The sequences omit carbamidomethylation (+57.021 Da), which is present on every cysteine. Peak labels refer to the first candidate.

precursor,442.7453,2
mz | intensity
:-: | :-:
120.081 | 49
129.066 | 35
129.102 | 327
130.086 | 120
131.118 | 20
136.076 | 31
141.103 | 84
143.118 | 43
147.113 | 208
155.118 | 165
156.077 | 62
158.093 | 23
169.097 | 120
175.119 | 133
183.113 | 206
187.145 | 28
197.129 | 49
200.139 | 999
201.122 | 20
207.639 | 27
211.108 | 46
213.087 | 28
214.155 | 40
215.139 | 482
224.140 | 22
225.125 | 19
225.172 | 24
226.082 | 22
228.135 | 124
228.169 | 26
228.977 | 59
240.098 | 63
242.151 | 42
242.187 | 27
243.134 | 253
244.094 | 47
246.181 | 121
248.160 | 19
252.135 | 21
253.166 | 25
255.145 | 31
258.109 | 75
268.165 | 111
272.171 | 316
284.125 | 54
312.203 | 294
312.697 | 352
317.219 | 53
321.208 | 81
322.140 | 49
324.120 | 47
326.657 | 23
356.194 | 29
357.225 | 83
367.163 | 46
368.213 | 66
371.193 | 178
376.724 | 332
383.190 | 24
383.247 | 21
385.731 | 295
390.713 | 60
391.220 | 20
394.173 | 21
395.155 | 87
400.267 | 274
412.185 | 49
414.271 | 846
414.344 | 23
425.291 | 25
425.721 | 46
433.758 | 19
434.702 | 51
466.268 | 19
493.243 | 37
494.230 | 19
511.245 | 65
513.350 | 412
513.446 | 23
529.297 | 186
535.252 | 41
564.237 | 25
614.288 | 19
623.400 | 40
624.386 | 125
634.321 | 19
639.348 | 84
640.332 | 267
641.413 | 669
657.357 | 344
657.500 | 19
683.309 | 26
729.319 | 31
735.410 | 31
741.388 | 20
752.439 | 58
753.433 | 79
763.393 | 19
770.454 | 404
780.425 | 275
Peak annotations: 147.113 y1 +K; 246.181 y2 +V; 317.219 y3 +A; 414.271 y4 +P; 207.639 y4^2; 529.297 y5 +D; 657.357 y6 +Q; 228.135 b2 +NL; 356.194 b3 +Q; 129.102 y1-H2O; 130.086 y1-NH3; 228.169 y2-H2O; 639.348 y6-H2O; 640.332 y6-NH3; 211.108 b2-NH3; 200.139 a2; 268.165 int PAV; 284.125 int DPA; 383.190 int DPAV; 412.185 int QDPA
What it could be:
1. NLQDPAVK | 99%
Bond coverage: 6 of 7 | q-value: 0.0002

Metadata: Sample conditions: organism: Metallosphaera javensis; material: whole cells; treatment: none (host monoculture). Digest: trypsin. Acquisition details: instrument Orbitrap Exploris 480, fragmentation HCD.